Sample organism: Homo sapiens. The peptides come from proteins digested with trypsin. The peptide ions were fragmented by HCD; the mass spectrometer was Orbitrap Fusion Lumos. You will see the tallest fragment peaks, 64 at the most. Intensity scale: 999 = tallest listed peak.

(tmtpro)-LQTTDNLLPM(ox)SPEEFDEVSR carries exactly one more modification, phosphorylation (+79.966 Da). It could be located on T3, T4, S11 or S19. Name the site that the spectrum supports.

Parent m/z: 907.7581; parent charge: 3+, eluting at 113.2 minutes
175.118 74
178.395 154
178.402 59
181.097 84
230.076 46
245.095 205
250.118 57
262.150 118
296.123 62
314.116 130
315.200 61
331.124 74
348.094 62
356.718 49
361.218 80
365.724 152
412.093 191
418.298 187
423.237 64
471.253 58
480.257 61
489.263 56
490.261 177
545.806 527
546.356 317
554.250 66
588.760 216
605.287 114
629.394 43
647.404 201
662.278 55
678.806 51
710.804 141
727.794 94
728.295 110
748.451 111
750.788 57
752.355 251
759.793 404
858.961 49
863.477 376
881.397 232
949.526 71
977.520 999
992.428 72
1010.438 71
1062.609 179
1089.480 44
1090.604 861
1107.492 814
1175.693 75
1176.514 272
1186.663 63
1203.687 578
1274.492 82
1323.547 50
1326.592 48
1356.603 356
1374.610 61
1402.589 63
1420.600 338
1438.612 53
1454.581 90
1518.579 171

The site is S11, that is, (tmtpro)-LQTTDNLLPM(ox)S(ph)PEEFDEVSR. Ion(s) b6 at 977.520, b7 at 1090.604 and b8 at 1203.687: match for S11, no match for T4. Placement on S11 fits b6 at 977.520, b7 at 1090.604 and b8 at 1203.687; placement on T3 does not. Agreement with y6 at 752.355, y7 at 881.397 and y9 at 1107.492 is found for S11 but not for S19.

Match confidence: 99%
Fragment assignments:
175.118 y1
230.076 int. DN
245.095 int. PM(ox)
262.150 y2
331.124 int. TDN
361.218 y3
412.093 int. PM(ox)S(ph)
418.298 b1
490.261 y4
546.356 b2
554.250 y9^2+
588.760 y10-H3PO4^2+
605.287 y5
629.394 b3-H2O
647.404 b3
662.278 y11-H3PO4^2+
710.804 y12-H3PO4^2+
727.794 y12-CH4SO^2+
728.295 y12-CH4SO^2+ 13C
748.451 b4
750.788 y12-H2O^2+
752.355 y6
759.793 y12^2+
863.477 b5
881.397 y7
949.526 a6
977.520 b6
992.428 y8-H2O
1010.438 y8
1062.609 a7
1089.480 y9-H2O
1090.604 b7
1107.492 y9
1175.693 a8
1176.514 y10-H3PO4
1186.663 b8-NH3
1203.687 b8
1274.492 y10
1323.547 y11-H3PO4
1420.600 y12-H3PO4
1454.581 y12-CH4SO
1518.579 y12